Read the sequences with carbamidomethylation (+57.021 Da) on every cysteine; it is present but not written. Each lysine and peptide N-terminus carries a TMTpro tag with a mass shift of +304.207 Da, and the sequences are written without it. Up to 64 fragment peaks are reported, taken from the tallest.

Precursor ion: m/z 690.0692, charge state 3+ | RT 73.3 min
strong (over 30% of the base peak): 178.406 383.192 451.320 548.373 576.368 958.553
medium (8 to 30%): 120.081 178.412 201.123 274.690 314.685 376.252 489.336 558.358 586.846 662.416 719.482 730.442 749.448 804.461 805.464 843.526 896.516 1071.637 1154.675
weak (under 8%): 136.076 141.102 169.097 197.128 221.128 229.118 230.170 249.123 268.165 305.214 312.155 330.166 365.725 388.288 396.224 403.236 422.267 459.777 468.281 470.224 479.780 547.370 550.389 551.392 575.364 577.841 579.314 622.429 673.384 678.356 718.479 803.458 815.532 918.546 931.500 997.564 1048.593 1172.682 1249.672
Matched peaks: 548.373 y2; 576.368 b3; 958.553 b7; 383.192 internal PGLD; 451.320 y1; 730.442 b5; 489.336 b2; 843.526 b6; 749.448 y4; 120.081 imm F; 274.690 y2^2; 558.358 b3-H2O; 662.416 y3; 376.252 b1; 1071.637 b8; 201.123 internal IS; 896.516 y5; 1154.675 b9-H2O; 221.128 internal TF-CO; 312.155 internal DIT-H2O; 305.214 cleaved tag; 997.564 y6; 229.118 internal LD; 249.123 internal TF; 1172.682 b9; 330.166 internal DIT; 268.165 internal PGL; 815.532 a6
Potential peptides:
- AISPGLDITFSNPK | 0.99
Calculated mass: 2067.1861 Da
Error: -0.2 ppm
Intensity explained: 67%
Backbone bonds with an ion: 12 of 13
From protein: Protein O-GlcNAcase (OGA, O60502)
Organism: Homo sapiens
Measured neutral mass: 2067.186 Da
Peptide ends: one end was not made by the enzyme
Residues the ladder does not order: P4-G5

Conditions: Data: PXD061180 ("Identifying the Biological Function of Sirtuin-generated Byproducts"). The sample comes from Homo sapiens. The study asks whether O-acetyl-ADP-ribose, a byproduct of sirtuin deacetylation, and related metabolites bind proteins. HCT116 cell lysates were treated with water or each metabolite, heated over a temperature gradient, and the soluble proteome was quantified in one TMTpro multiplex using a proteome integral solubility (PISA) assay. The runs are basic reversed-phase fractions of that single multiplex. The sample: strain: HCT116; material: cell lysate; extract: soluble fraction after 48-58 °C heat gradient; multiplexed treatments: water control, O-acetyl-ADP-ribose, ADP-ribose, nicotinamide, NAD, AMP (1 mM each). Proteins were cut into peptides with trypsin. How were the spectra acquired? On Orbitrap Fusion Lumos, using HCD.